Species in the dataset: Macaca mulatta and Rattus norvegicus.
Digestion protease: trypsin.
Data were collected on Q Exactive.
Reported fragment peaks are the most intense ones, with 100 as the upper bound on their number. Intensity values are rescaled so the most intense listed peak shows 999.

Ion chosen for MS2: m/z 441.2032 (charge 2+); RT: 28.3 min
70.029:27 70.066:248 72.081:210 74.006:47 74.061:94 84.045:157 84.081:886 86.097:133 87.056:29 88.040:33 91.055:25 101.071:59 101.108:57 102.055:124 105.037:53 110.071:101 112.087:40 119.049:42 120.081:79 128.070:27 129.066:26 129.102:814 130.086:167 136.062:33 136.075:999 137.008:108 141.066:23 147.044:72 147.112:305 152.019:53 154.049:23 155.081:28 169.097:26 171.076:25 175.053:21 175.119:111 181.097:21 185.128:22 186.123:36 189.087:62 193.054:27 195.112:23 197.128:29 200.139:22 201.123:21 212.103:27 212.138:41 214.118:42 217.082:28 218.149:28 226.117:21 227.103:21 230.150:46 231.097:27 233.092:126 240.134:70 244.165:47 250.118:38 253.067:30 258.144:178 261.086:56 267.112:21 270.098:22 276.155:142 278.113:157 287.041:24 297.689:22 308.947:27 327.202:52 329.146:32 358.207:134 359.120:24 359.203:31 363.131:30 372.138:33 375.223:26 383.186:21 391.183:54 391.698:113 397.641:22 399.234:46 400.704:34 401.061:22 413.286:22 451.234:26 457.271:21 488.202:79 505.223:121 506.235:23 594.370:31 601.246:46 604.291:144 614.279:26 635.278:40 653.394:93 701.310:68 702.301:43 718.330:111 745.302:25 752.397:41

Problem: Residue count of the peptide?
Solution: Peptide length = 7 residues.

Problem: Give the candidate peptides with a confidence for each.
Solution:
  YNVNDEK (0.99)

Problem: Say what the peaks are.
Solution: 147.112 y1, 276.155 y2, 391.183 y3, 505.223 y4, 604.291 y5, 718.330 y6, 278.113 b2, 129.102 y1-18, 130.086 y1-17, 258.144 y2-18, 488.202 y4-17, 701.310 y6-17, 261.086 b2-17, 250.118 a2, 329.146 internal-VND, 359.120 internal-NDE, 72.081 immonium V, 84.045 immonium E-18, 84.081 immonium K-17, 87.056 immonium N, 88.040 immonium D, 101.108 immonium K, 102.055 immonium E, 136.075 immonium Y

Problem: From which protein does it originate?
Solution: Brain acid soluble protein 1 (Basp1, Q05175, Rattus norvegicus), residues 12 to 18; it is shared, with other genes numbering 1.